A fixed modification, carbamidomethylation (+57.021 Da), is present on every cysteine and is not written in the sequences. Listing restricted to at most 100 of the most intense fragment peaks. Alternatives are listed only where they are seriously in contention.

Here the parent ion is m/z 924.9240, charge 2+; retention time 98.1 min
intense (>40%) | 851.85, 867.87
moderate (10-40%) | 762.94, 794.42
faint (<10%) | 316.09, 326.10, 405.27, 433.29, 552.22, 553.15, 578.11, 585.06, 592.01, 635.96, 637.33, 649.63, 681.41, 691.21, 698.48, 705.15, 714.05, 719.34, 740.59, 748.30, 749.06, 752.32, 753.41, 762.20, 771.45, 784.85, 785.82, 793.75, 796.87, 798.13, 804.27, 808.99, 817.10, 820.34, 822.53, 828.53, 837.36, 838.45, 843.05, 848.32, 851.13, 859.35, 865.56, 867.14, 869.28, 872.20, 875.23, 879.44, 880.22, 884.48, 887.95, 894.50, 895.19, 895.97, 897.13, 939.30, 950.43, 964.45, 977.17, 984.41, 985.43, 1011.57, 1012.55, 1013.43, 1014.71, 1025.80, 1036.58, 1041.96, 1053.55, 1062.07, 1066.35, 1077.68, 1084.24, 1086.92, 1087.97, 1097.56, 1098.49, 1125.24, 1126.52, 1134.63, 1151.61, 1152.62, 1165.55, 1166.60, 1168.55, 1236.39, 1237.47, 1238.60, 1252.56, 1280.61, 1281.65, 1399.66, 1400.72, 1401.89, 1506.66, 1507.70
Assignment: DSMVYRLFREPECF
Probability correct: 99%
Modifications: only the fixed ones
Cleavages seen: 7 of 13
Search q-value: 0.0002
Protein's organism: Schizosaccharomyces pombe
Residues whose order the peaks leave open: S2-R6, P11-E12, C13-F14
Peak identities:
- 867.87: y13++
- 1097.56: y8
- 1280.61: b10-NH3
- 1098.49: y8 isotope
- 837.36: y6
- 984.41: y7
- 1281.65: b10-NH3 isotope
- 1151.61: b9-NH3
- 752.32: b6
- 1012.55: b8
- 552.22: y4
- 838.45: y6 isotope
- 1152.62: b9-NH3 isotope
- 865.56: b7
- 820.34: y6-NH3
- 1168.55: b9
- 1399.66: y10-NH3
- 985.43: y7 isotope
- 848.32: b7-NH3
- 326.10: y2
- 1506.66: b12-NH3
- 1507.70: b12-NH3 isotope
- 553.15: y4 isotope
- 1013.43: b8 isotope

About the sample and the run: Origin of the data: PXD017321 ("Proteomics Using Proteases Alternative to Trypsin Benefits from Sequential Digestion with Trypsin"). organism=Schizosaccharomyces pombe OY26. Sample conditions: strain: oy26; material: whole cell lysate; extract: in-gel digest with AspN. Proteins were subjected to digestion with Asp-N. Recorded with CID fragmentation (instrument: LTQ Orbitrap Elite). Low-resolution MS/MS; allow 0.5 m/z on fragment masses.